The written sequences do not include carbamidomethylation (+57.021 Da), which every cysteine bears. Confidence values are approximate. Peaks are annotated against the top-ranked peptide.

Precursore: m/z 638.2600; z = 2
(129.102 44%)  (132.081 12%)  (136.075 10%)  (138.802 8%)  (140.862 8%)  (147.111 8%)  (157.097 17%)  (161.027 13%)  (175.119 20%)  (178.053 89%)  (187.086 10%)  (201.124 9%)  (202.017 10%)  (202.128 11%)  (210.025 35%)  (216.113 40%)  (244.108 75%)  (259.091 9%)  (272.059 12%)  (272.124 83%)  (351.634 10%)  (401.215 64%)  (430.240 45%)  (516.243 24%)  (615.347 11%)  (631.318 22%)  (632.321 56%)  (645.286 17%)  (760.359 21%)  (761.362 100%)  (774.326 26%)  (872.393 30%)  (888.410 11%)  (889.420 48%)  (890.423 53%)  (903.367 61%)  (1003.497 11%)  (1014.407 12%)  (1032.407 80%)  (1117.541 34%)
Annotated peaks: y1 +R = 175.119, y3 +PE = 401.215, y4 +D = 516.243, y5 +E = 645.286, y6 +E = 774.326, y7 +E = 903.367, y8 +E = 1032.407, b2 +GW = 244.108, y8-H2O = 1014.407, a2 = 216.113
Peptide: GWEEEEDPER, probability 99%
Modified residues: none
Calculated mass: 1274.5051 Da
Precursor mass error: +0.3 ppm
Share of listed intensity explained: 33%
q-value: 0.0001
Taxon: Mus musculus
Observed mass: 1274.505 Da
Residues whose order the peaks leave open: G1-W2, P8-E9

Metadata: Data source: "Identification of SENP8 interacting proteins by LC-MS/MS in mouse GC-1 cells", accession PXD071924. The biological source of the sample is Mus musculus. Experimental condition: strain: GC-1 spermatogonial cell line; material: cell lysate; genotype: Flag-SENP8 overexpression; extract: anti-Flag immunoprecipitation, in-gel digest. Enzyme: trypsin. Mass spectrometer: Orbitrap Fusion Lumos. Fragment m/z values are singly charged equivalents where a charge could be assigned, and as recorded otherwise.